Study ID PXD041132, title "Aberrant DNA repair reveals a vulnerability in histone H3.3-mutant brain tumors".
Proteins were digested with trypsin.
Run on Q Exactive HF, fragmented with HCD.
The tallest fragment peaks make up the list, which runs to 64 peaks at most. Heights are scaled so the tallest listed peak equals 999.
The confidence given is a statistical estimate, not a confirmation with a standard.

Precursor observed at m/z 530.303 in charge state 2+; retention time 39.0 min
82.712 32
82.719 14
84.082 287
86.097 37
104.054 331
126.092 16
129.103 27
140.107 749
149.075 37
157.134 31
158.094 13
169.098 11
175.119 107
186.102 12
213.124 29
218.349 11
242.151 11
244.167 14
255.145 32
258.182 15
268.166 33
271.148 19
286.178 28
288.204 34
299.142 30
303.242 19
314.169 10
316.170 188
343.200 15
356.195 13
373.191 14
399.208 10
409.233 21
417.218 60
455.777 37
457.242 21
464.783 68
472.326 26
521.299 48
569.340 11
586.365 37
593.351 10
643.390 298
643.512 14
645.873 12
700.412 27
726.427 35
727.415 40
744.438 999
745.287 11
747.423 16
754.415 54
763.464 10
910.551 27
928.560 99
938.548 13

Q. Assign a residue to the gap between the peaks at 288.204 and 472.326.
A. For a gap of 184.122, the match is lysine (K) with propionylation, with residue mass 184.121.

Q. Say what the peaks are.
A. y1 (175.12), y2 (288.20), y3 (472.33), y4 (586.37), y5 (643.39), y6 (744.44), y7 (928.56), y7²⁺ (464.78), b2 (316.17), b3 (417.22), y1-NH3 (158.09), y4-NH3 (569.34), y6-H2O (726.43), y6-NH3 (727.42), y7-H2O (910.55), y7-H2O²⁺ (455.78), b2-NH3 (299.14), b3-H2O (399.21), precursor-H2O²⁺ (521.30), internal K[+56.0262]T-CO (258.18), internal K[+56.0262]T-H2O (268.17), internal K[+56.0262]T (286.18), internal K[+56.0262]TG (343.20), internal GNK[+56.0262] (356.20), internal K[+56.0262]TGN (457.24), imm(L/I) (86.10), imm(M) (104.05)

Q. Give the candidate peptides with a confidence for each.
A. MK[+56.0262]TGNK[+56.0262]IR
How sure: probable
Other possibilities: none in contention

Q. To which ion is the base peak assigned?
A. At m/z 744.438 the ion is y6, which denotes the last 6 residues (TGNKIR), charge 1+.

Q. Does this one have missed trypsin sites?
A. Zero.

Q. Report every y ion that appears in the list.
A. y1, y2, y3, y4, y5, y6 and y7.

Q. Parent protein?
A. Putative ribosomal protein eL39-like 5 (RPL39P5, Q59GN2), residues 29 to 36 (shared; other genes: 1).